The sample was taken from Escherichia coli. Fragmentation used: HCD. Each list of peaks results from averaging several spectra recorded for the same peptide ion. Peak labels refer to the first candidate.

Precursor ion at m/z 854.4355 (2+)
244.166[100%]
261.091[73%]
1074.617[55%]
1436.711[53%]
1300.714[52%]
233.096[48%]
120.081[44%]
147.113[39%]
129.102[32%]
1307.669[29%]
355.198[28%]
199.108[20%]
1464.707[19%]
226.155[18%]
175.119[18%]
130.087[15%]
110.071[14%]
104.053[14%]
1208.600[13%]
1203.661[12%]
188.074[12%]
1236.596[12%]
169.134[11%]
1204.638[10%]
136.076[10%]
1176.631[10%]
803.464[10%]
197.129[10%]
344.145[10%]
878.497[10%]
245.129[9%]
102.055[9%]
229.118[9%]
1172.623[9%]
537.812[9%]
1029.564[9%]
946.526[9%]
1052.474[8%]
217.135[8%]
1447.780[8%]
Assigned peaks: imm. E at 102.06, imm. M at 104.05, imm. F at 120.08, y1-H2O at 129.10, y1-NH3 at 130.09, y1 at 147.11, int PV-CO at 169.13, int PV at 197.13, int FP-CO at 217.14, y2-H2O at 226.16, a2 at 233.10, y2 at 244.17, int FP at 245.13, b2 at 261.09, y10^2 at 537.81, y8 at 878.50, y10 at 1074.62, y11 at 1203.66, y12 at 1300.71, a13 at 1436.71, y13 at 1447.78, b13 at 1464.71
Peptide: MEFPEPVISIAVEPK + a sodium ion in place of a proton (+21.982 Da) (site open) [very strong, 99%]
Source protein: Elongation factor G (fusA, P0A6M8); Location: 409-423